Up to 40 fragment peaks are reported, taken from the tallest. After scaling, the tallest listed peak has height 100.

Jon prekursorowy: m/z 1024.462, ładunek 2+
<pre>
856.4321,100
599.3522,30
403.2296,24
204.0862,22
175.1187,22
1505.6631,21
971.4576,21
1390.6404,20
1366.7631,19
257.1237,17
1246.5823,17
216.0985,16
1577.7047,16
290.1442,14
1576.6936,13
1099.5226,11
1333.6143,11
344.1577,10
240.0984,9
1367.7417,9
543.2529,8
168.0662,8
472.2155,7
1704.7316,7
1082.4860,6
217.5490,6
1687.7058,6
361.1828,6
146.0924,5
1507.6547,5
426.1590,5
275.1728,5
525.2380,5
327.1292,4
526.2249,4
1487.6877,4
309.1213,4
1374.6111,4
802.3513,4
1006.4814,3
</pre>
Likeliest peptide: SQQQADGSFQDPC[+57.0215]PVLDR (near certain)
Molecular formula: C84H130N26O32S | Backbone bonds with an ion: 14 of 17 | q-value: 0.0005 | Source protein: Complement C4-A (C4A, P0C0L4) | Location: 1109-1126 | Termini: one end was not made by the enzyme | Order not fixed by the main ion series: S1-Q2, P12-C13, P14-V15
Peak annotations: [(175.12, "y(1)"), (290.14, "y(2)"), (403.23, "y(3)"), (599.35, "y(5)"), (856.43, "y(7)"), (971.46, "y(8)"), (1099.52, "y(9)"), (1246.58, "y(10)"), (1333.61, "y(11)"), (1390.64, "y(12)"), (1505.66, "y(13)"), (1576.69, "y(14)"), (1704.73, "y(15)"), (216.10, "b(2)"), (344.16, "b(3)"), (472.22, "b(4)"), (543.25, "b(5)"), (1082.49, "y(9)-NH3"), (1687.71, "y(15)-NH3"), (327.13, "b(3)-NH3"), (525.24, "b(5)-H2O"), (526.22, "b(5)-NH3"), (257.12, "int(QQ)"), (1577.70, "y(14) iso1")]

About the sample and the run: The sample was obtained from Homo sapiens. Wound fluid proteins separated by gel; gel regions excised, reduced, alkylated, in-gel trypsin digested; retention time peptide standards spiked; nano-LC with trap column, 90 min gradient; Q Exactive HF data-dependent acquisition, label-free. Sample details: material: wound fluid; clinical group: fingertip amputation wound; treatment: silicone finger cap. Cleaved with trypsin. Instrument | Q Exactive HF.